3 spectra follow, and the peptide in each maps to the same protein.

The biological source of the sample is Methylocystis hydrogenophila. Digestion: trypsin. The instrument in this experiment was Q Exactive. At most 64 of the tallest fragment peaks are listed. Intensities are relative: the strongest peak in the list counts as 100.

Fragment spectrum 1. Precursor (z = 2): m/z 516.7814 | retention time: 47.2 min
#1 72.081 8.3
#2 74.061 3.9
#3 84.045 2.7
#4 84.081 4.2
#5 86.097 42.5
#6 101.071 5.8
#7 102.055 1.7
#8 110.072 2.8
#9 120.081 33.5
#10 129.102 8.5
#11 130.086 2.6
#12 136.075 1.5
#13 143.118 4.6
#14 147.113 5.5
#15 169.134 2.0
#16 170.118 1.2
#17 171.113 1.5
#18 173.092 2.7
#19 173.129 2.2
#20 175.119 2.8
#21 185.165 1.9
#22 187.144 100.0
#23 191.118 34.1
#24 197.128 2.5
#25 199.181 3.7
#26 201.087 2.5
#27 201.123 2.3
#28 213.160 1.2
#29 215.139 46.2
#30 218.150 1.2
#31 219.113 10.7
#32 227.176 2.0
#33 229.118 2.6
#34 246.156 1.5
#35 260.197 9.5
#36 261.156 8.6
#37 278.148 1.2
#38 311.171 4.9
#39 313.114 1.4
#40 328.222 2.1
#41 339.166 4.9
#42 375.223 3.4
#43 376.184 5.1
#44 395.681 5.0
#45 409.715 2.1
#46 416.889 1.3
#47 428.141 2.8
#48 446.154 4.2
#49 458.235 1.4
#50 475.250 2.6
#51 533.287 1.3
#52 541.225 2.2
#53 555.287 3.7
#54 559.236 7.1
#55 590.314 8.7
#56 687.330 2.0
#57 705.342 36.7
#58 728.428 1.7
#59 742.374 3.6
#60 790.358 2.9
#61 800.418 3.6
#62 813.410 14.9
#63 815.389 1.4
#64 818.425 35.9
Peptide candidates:
#1 TLLDGSADLK - 0.99
Ions assigned:
a1	74.061
imm. K-NH3	84.081
imm. L/I	86.097
y1-H2O	129.102
y1-NH3	130.086
y1	147.113
a2	187.144
b2-H2O	197.128
internal-LL-CO	199.181
internal-LD-CO	201.123
b2	215.139
internal-LL	227.176
internal-LD	229.118
y2	260.197
b3	328.222
y3	375.223
y8^2	409.715
y6	590.314
y7-H2O	687.330
y7	705.342
y8-H2O	800.418
y8	818.425

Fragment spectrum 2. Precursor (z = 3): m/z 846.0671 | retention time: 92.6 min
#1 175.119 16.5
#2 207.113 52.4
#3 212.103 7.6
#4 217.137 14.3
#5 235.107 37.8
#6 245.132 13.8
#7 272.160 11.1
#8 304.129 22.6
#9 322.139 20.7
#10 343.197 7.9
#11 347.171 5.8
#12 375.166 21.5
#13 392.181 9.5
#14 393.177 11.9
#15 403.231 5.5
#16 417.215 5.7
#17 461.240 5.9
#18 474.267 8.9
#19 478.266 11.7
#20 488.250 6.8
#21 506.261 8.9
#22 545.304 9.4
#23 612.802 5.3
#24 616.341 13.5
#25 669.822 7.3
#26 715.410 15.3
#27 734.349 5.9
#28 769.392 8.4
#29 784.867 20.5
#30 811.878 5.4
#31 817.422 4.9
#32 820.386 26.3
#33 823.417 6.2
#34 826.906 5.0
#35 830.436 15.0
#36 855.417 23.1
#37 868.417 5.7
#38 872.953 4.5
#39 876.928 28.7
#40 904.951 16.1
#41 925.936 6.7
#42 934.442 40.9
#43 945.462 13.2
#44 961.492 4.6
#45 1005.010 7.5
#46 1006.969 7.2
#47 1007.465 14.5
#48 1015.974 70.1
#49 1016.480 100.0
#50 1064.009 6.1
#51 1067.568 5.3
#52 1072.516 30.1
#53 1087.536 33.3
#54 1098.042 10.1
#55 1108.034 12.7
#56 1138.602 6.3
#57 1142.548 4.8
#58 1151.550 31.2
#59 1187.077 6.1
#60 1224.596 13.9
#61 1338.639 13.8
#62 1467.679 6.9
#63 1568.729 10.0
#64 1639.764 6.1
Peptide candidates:
#1 YASALYDLATENHAADDVAAALDR - 0.99
Ions assigned:
y1	175.119
a2	207.113
b2	235.107
internal-SAL	272.160
b3-H2O	304.129
b3	322.139
internal-ASAL	343.197
b4-H2O	375.166
internal-LYD	392.181
b4	393.177
y3	403.231
y4	474.267
a5	478.266
b5-H2O	488.250
b5	506.261
y5	545.304
y12^2	612.802
y6	616.341
y13^2	669.822
y7	715.410
y14^2	734.349
y15^2	784.867
y16-NH3^2	811.878
y16^2	820.386
y8	830.436
y17-NH3^2	868.417
y17^2	876.928
y18-NH3^2	925.936
y18^2	934.442
y9	945.462
y19-H2O^2	1006.969
y19-NH3^2	1007.465
y19^2	1015.974
y19^2 isotope	1016.480
y20-NH3^2	1064.009
y20^2	1072.516
y11	1087.536
y21^2	1108.034
y22-H2O^2	1142.548
y22^2	1151.550
y23^2	1187.077
y12	1224.596
y13	1338.639
y14	1467.679
y15	1568.729
y16	1639.764

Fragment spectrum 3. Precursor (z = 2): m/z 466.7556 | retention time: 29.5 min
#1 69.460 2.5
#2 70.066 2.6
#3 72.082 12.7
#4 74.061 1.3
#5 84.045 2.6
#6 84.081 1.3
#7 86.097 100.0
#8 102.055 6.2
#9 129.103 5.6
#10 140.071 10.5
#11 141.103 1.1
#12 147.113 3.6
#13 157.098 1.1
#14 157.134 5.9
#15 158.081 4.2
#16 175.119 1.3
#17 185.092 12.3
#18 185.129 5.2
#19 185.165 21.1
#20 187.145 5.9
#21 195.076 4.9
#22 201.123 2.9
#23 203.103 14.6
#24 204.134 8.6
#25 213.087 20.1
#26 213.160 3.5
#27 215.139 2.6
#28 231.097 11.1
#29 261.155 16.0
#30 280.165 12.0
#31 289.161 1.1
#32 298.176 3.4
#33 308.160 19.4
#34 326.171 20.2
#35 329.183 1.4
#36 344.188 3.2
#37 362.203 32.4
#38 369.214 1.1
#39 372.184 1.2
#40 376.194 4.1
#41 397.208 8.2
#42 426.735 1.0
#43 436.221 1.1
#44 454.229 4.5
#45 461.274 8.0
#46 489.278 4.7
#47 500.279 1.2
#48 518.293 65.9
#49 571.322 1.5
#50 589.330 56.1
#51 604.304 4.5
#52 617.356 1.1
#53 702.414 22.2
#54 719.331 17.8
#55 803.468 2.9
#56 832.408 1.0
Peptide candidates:
#1 ETLAGVTGGK - 0.99
Ions assigned:
imm. V	72.082
imm. T	74.061
imm. E-H2O	84.045
imm. K-NH3	84.081
imm. L/I	86.097
a1	102.055
y1-H2O	129.103
y1	147.113
internal-GV	157.098
internal-LA-CO	157.134
internal-LA	185.129
internal-TL-CO	187.145
internal-VT	201.123
a2	203.103
y2	204.134
b2-H2O	213.087
internal-TL	215.139
b2	231.097
y3	261.155
b3-H2O	326.171
internal-AGVT	329.183
y4	362.203
b4-H2O	397.208
b5-H2O	454.229
y5	461.274
y6-H2O	500.279
y6	518.293
y7-H2O	571.322
y7	589.330
y8	702.414
y9	803.468

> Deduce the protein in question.
ATP synthase subunit delta (atpH, A0ABX6ELT2, Methylocystis rosea).

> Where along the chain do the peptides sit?
YASALYDLATENHAADDVAAALDR (15-38), TLLDGSADLK (41-50), ETLAGVTGGK (134-143).

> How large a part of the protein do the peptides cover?
They cover 44 of 187 residues (24%).